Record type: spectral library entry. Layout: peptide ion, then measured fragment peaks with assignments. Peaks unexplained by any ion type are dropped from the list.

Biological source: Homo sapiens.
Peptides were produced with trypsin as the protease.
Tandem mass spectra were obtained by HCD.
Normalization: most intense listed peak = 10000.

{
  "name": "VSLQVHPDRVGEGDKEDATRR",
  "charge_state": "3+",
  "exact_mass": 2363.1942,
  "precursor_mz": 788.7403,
  "peaks": [[175.119, 10000, "y1"], [187.108, 1212, "b2"], [242.149, 1414, "int LQ"], [252.156, 1762, "y4 2+"], [282.181, 1887, "b3-H2O"], [309.670, 620, "y5 2+"], [329.182, 1278, "int SLQ"], [410.240, 541, "b4-H2O"], [428.251, 3184, "b4"], [438.238, 4348, "y7 2+"], [486.275, 567, "y4-NH3"], [503.306, 2213, "y4"], [524.263, 1106, "y9 2+"], [527.321, 1021, "b5"], [618.332, 964, "y5"], [636.382, 905, "a6"], [664.378, 2333, "b6"], [744.881, 1248, "y13 2+"], [755.717, 571, "y20 3+"], [782.734, 1251, "prec-H2O 3+"], [841.914, 1096, "y15-H2O 2+"], [850.921, 1677, "y15 2+"], [875.471, 867, "y7"], [876.458, 1682, "b8"], [910.942, 941, "y16-NH3 2+"], [919.453, 997, "y16 2+"], [931.455, 673, "b17 2+"], [960.469, 698, "y17-NH3 2+"], [968.987, 579, "y17 2+"], [1095.555, 1556, "b20 2+"], [1317.686, 965, "b12"], [1489.743, 2785, "b14"]]
}
Certainty: 99%

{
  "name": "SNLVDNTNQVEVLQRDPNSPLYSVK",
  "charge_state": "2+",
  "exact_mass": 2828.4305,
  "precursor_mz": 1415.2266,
  "peaks": [[202.082, 3405, "b2"], [315.166, 4243, "b3"], [333.214, 2665, "y3"], [414.235, 922, "b4"], [496.277, 2994, "y4"], [706.414, 4304, "y6"], [727.330, 839, "b7-NH3"], [793.448, 1332, "y7"], [969.424, 841, "b9-NH3"], [986.463, 895, "b9"], [1004.543, 10000, "y9"], [1119.570, 849, "y10"], [1120.571, 930, "y10 iso1"], [1258.645, 1037, "y11-NH3"], [1275.661, 1308, "y11"], [1403.735, 922, "y12"], [1404.727, 1484, "y12 iso1"], [1406.706, 2025, "prec-NH3 2+"], [1407.196, 5674, "prec-NH3 2+ iso1"], [1516.821, 1376, "y13"], [1517.813, 2025, "y13 iso1"], [1615.881, 971, "y14"], [1616.878, 1505, "y14 iso1"], [1744.917, 1035, "y15"], [1745.926, 1917, "y15 iso1"]]
}
Certainty: 99%